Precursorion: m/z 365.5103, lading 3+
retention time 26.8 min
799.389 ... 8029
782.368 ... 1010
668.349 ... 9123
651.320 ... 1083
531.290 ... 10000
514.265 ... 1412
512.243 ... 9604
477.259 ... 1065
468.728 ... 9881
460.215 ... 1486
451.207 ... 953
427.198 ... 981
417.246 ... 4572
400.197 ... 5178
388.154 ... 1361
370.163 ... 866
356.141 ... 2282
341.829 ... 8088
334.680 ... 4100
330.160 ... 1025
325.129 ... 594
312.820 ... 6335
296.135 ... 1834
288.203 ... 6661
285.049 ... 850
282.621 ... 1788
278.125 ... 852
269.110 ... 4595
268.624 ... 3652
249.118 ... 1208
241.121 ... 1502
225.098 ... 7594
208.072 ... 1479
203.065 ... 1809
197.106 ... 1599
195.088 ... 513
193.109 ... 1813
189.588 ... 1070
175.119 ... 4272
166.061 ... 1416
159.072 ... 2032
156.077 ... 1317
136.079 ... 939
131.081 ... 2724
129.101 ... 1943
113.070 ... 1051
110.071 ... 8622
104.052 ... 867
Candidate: ASHMHNELR
Estimated probability: 99%
Modifications: none | Elemental formula: C44H71N17O14S | Calculated monoisotopic mass: 1093.5087 Da | Cleavages seen: 8 of 8 | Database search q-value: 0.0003 | Observed mass: 1093.509 Da
What each peak is: 104.052 is imm(M), 110.071 is imm(H), 131.081 is a2, 175.119 is y1, 225.098 is int(SH), 278.125 is b3-H2O, 282.621 is b5^2, 288.203 is y2, 296.135 is b3, 312.820 is y7^3, 334.680 is y5^2, 341.829 is y8^3, 356.141 is int(SHM), 400.197 is y6^2, 417.246 is y3, 460.215 is y7-NH3^2, 468.728 is y7^2, 512.243 is y8^2, 514.265 is y4-NH3, 531.290 is y4, 651.320 is y5-NH3, 668.349 is y5, 782.368 is y6-NH3, 799.389 is y6

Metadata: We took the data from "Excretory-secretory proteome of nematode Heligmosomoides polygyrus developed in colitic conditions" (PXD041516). Sample: Heligmosomoides polygyrus bakeri. Experimental condition: material: excretory-secretory products; time: L4 stage (6 days post infection). Protein cleavage by trypsin. Instrument used: LTQ Orbitrap Elite.